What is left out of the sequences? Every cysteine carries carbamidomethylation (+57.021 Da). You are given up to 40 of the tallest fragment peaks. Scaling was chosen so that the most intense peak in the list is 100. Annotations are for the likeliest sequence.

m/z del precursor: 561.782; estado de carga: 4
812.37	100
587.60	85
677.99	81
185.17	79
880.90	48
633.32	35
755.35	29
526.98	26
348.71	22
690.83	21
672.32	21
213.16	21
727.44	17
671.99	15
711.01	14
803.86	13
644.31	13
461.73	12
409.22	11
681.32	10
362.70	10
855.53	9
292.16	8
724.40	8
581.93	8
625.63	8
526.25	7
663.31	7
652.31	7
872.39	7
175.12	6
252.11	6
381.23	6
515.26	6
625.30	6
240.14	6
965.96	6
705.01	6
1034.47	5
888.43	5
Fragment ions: 175.12 y1 +R; 461.73 y7 2+; 526.25 y8 2+ +E; 633.32 y10 2+ +TI; 690.83 y11 2+ +D; 755.35 y12 2+ +E; 812.37 y13 2+ +N; 880.90 y14 2+ +H; 587.60 y14 3+; 625.30 y15 3+ +I; 965.96 y16 2+ +G; 644.31 y16 3+; 677.99 y17 3+ +T; 711.01 y18 3+ +V; 213.16 b2 +LV; 1034.47 y8-NH3; 803.86 y13-NH3 2+; 872.39 y14-NH3 2+; 185.17 a2; 252.11 HN internal; 409.22 TGIH internal; 625.63 y15 3+ 13C
Assignment: LVTGIHNEDTIEQYRENGR
How sure: 99%
Also possible: none found
Chemical formula: C94H150N30O34 | Calculated monoisotopic mass: 2243.0931 Da | Bond coverage: 12 of 18 | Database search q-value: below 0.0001 | Order taken from the database: T10-I11, Q13-G18

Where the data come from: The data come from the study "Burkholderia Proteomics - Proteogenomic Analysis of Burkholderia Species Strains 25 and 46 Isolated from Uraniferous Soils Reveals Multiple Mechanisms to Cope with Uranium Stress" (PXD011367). This sample is of Burkholderia sp. H5.7(2011) origin. Sample conditions: strain: SRS-46; genome: SAMN08567954; material: cells; treatment: untreated (no uranium); dose: 0 µM uranium; time: 1 day; medium: 4 M medium with 0.04% yeast extract. The sample was digested using trypsin. What were the spectra measured on? Q Exactive.